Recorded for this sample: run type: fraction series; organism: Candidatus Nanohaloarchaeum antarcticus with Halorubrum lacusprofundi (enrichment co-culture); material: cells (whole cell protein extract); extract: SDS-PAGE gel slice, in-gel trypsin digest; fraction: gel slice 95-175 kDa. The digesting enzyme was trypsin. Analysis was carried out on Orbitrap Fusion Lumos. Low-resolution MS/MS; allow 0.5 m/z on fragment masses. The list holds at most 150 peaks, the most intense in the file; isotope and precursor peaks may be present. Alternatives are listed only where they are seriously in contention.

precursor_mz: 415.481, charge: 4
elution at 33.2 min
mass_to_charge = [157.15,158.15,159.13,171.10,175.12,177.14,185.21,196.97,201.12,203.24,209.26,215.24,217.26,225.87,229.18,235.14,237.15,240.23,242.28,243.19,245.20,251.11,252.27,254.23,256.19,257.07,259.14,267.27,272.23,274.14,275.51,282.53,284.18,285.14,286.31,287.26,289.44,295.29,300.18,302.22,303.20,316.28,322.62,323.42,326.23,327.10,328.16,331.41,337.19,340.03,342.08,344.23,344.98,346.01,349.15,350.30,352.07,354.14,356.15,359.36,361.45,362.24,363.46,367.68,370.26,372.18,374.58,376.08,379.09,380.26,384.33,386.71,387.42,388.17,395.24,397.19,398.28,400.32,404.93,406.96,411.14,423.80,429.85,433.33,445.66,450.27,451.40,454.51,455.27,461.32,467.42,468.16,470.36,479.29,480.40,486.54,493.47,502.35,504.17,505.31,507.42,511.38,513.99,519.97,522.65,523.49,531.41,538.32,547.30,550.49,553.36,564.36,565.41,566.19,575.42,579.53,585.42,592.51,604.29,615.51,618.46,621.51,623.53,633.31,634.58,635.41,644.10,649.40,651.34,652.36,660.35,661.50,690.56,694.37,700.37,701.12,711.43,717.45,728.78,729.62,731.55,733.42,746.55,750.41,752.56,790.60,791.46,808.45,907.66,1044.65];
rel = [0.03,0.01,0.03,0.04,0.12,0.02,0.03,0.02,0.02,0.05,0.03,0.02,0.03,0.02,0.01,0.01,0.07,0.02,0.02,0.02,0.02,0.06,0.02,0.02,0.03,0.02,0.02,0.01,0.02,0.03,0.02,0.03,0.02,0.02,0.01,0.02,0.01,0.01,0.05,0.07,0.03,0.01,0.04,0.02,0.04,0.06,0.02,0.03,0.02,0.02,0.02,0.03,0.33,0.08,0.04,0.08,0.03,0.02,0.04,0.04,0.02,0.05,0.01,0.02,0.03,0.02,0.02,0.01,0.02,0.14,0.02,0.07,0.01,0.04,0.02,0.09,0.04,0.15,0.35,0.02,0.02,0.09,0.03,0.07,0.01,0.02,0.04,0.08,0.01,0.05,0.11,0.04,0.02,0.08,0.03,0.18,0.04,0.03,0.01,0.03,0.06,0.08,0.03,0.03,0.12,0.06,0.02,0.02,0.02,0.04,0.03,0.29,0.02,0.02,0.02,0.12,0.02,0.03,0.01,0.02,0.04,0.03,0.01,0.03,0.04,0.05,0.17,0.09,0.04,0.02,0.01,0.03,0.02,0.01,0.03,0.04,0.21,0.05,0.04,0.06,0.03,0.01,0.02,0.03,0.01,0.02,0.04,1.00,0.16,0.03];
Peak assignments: y(1) 175.12, y(7)^2 404.93, y(3) 450.27, y(12)^3 467.42, y(13)^3 486.54, b(5) 502.35, y(4) 507.42, y(9)^2 522.65, y(5) 564.36, y(5) 13C 565.41, y(10)^2 579.53, y(11)^2 644.10, y(6) 711.43, y(7) 808.45, y(8) 907.66, y(9) 1044.65
Candidate sequences:
1) TTGLELHVPFGGFKR, 0.99
Calculated monoisotopic mass: 1657.8940 Da | Bond coverage: 12 of 14 | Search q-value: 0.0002 | Measured neutral mass: 1657.895 Da